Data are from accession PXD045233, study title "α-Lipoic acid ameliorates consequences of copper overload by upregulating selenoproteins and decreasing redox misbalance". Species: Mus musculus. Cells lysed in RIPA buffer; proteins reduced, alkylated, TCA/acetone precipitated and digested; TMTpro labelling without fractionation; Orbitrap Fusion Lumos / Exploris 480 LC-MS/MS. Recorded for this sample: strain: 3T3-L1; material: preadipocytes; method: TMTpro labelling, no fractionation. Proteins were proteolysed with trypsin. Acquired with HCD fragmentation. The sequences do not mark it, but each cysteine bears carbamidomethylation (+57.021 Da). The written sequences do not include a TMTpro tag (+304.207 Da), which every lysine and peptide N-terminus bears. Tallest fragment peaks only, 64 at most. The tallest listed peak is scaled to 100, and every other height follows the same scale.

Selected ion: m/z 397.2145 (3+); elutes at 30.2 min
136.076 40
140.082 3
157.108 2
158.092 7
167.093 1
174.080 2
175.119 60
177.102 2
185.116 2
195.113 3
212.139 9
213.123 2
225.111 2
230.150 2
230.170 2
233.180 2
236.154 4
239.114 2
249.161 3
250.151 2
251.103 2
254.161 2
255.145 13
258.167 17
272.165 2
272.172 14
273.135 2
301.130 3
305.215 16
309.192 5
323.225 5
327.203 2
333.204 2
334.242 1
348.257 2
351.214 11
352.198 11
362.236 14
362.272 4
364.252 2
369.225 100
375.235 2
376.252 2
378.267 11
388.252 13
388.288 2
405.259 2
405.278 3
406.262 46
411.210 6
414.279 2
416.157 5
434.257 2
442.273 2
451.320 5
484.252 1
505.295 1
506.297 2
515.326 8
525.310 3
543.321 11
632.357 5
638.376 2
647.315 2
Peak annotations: y_1 +R 175.119, y_2 +P 272.172, y_3 +P 369.225, y_3^2+ 185.116, y_4 +D 484.252, y_5 +Y 647.315, b_1 +T 406.262, b_2 +H 543.321, b_2^2+ 272.165, b_4^2+ +YD 411.210, y_1-H2O 157.108, y_1-NH3 158.092, y_2-H2O 254.161, y_2-NH3 255.145, y_3-H2O 351.214, y_3-NH3 352.198, b_2-H2O 525.310, a_1 378.267, a_2 515.326, int. PP 195.113, int. HY-CO 273.135, int. HY 301.130, int. HYD 416.157, immonium Y 136.076, whole tag 305.215
Candidates:
1. THYDPPR: 99%
Modified residues: only the fixed ones; Formula: C47[13C]7H81N13[15N]2O15; Precursor mass error: +0.4 ppm; Intensity explained: 74%; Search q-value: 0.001; Precursor neutral mass: 1188.622 Da; Residues the ladder does not order: none